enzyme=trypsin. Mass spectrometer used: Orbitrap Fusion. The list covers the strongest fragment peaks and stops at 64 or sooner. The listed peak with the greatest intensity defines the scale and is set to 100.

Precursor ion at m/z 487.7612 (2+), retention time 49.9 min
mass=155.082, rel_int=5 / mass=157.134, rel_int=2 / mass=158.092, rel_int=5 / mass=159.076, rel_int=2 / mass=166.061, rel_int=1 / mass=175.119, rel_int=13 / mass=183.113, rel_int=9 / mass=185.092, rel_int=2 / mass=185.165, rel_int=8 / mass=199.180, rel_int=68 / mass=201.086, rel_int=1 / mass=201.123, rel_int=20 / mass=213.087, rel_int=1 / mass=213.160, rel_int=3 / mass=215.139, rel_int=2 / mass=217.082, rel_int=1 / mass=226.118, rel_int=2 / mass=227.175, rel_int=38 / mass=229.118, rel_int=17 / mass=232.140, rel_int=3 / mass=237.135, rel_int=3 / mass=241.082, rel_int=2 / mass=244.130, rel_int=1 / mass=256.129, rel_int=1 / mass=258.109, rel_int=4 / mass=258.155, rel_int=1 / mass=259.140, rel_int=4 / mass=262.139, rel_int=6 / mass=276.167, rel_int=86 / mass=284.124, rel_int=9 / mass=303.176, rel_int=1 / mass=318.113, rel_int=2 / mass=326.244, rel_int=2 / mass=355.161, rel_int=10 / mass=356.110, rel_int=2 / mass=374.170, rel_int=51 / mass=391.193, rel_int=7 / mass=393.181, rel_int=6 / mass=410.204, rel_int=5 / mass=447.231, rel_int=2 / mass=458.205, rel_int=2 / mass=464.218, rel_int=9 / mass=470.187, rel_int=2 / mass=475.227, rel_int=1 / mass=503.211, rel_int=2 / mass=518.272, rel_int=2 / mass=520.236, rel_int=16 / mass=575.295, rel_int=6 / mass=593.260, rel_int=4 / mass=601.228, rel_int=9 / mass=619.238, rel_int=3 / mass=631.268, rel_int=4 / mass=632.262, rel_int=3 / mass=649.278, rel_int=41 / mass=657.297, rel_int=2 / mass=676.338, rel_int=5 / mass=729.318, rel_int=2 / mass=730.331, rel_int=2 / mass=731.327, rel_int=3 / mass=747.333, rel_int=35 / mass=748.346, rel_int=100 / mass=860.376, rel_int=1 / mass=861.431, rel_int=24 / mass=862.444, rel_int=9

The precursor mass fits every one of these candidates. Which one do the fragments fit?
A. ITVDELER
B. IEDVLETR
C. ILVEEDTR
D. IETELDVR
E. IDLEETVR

ILVEEDTR (C). A count of matched b and y ions gives 3 for A, 3 for B, 9 for C, 2 for D and 3 for E.

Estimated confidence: almost certain
Identified fragments: 158.092 (y1-NH3) | 175.119 (y1) | 185.165 (internal-LV-CO) | 199.180 (a2) | 213.160 (internal-LV) | 217.082 (internal-DT) | 227.175 (b2) | 258.155 (y2-H2O) | 259.140 (y2-NH3) | 276.167 (y2) | 326.244 (b3) | 374.170 (y3-NH3) | 391.193 (y3) | 503.211 (y4-NH3) | 520.236 (y4) | 631.268 (y5-H2O) | 649.278 (y5) | 730.331 (y6-H2O) | 731.327 (y6-NH3) | 748.346 (y6) | 861.431 (y7)
Probable co-eluting peptide: IDPGEAMDK (2+, m/z 488.23): 229.118 (b2) | 262.139 (y2) | 393.181 (y3) | 464.218 (y4) | 593.260 (y5) | 747.333 (y7)